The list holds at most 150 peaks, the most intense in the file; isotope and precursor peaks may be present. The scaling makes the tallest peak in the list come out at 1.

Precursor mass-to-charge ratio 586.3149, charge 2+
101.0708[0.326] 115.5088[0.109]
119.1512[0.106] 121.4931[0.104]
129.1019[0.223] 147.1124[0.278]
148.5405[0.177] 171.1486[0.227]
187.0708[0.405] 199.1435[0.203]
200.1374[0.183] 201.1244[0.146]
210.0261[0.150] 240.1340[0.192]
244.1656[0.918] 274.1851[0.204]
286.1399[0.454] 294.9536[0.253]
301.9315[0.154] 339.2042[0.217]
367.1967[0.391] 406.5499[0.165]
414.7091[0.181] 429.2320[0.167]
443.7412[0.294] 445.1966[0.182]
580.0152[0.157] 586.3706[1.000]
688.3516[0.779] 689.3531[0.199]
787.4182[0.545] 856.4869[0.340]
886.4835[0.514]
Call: EGVVVTEVDPK
Conf.: firm
Mods: none | Molecular formula: C51H86N12O19 | Calculated monoisotopic mass: 1170.6132 Da | Precursor error: +1.7 ppm | Intensity explained: 58% | Bonds covered: 6 of 10 | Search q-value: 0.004 | Order taken from the database: E1-G2, T6-D9
Assigned peaks: y1 = 147.11; y2 = 244.17; y6 = 688.35; y7 = 787.42; y8 = 886.48; y8^2 = 443.74; b2 = 187.07; b3 = 286.14; y1-18 = 129.10; b4-18 = 367.20; int VV-28 = 171.15; int VV = 199.14; int VT = 201.12; int VVTE = 429.23; y6 isotope = 689.35

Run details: The digestion used trypsin. The measurements were made on Orbitrap Fusion Lumos.